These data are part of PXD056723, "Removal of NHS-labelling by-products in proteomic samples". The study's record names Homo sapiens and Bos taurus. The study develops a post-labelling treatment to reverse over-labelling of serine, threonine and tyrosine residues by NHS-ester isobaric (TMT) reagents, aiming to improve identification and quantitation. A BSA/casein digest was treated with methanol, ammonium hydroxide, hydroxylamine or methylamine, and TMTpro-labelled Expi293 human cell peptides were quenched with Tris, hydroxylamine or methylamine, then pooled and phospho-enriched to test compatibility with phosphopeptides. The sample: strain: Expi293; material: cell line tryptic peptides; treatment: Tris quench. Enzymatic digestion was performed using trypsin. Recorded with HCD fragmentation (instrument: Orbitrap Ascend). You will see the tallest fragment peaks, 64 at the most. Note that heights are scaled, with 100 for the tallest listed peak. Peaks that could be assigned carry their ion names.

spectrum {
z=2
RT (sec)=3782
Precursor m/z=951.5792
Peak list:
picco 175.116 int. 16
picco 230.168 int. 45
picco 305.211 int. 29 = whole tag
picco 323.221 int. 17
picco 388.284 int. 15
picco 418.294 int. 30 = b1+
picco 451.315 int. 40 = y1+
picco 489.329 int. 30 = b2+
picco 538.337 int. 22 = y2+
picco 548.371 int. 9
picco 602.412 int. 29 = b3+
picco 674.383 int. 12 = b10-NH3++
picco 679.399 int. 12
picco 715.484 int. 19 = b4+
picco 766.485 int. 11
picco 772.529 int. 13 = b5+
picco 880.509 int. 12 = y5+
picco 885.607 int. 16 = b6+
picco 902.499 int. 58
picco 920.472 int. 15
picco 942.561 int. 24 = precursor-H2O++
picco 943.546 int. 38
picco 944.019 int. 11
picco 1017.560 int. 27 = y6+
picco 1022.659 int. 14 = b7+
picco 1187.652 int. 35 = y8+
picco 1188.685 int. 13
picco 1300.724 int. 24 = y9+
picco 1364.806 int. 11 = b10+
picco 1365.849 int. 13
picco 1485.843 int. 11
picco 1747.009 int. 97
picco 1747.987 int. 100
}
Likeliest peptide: [TMTpro]-LAILGIHNEVSK[TMTpro] 99%
Modifications: a TMTpro tag on the N-terminus and a TMTpro tag on K12
Chemical formula: C74[13C]14H150N18[15N]4O23
Monoisotopic mass: 1901.1595 Da
Explained intensity: 45%
Backbone bonds with an ion: 9 of 11
Measured neutral mass: 1901.144 Da